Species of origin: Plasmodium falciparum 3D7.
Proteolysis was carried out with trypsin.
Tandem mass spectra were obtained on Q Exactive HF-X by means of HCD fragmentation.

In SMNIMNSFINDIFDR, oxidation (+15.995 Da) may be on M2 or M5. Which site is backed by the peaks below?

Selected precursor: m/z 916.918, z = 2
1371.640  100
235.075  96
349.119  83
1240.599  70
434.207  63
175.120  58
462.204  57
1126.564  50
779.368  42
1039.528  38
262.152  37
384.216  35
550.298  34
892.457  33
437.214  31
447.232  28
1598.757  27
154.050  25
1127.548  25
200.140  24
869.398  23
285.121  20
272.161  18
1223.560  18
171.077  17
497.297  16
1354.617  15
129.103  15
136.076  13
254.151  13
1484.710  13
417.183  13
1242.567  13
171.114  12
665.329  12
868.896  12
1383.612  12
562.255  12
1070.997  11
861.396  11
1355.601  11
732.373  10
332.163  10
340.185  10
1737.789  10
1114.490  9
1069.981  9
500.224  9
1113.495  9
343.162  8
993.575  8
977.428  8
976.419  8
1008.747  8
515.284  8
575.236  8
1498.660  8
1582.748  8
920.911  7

It sits on M2: SM[+15.9949]NIMNSFINDIFDR. b2 at 235.075, b3 at 349.119 and y11 at 1371.640 will fit M2 but will not fit M5.

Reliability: confident, 99%
Fragment assignments: 175.12 y1; 437.21 y3; 550.30 y4; 665.33 y5; 779.37 y6; 892.46 y7; 1039.53 y8; 1126.56 y9; 1240.60 y10; 1371.64 y11; 1484.71 y12; 1598.76 y13; 235.08 b2; 349.12 b3; 462.20 b4; 1223.56 y10-NH3; 1354.62 y11-NH3; 171.08 b2-CH4SO; 285.12 b3-CH4SO; 575.24 b5-H2O; 434.21 a4; 343.16 int(IND)